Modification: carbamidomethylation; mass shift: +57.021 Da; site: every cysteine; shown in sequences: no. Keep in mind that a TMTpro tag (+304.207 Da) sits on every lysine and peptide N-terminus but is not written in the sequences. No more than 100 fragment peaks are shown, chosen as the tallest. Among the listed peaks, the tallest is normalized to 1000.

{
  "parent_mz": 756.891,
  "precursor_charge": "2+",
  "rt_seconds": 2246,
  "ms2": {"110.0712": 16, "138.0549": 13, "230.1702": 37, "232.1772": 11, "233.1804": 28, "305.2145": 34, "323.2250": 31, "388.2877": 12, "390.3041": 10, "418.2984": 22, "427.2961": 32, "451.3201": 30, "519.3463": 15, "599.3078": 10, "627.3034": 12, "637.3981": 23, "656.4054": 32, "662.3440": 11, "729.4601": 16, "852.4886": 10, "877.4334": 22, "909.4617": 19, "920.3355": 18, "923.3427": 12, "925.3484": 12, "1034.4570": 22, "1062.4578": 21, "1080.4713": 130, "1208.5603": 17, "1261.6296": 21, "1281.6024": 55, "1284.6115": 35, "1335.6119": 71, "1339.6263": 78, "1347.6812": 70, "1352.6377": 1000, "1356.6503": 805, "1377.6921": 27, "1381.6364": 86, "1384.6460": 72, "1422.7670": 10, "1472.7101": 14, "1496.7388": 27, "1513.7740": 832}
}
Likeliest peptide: no confident match

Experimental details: Taxon: Rattus norvegicus. Recorded for this sample: material: hippocampus; time: aged (70 weeks old at start); tmt mix: ethanol gavage and water gavage rats; fraction: 1. Cleavage enzyme: trypsin. The peptides were measured on Q Exactive HF.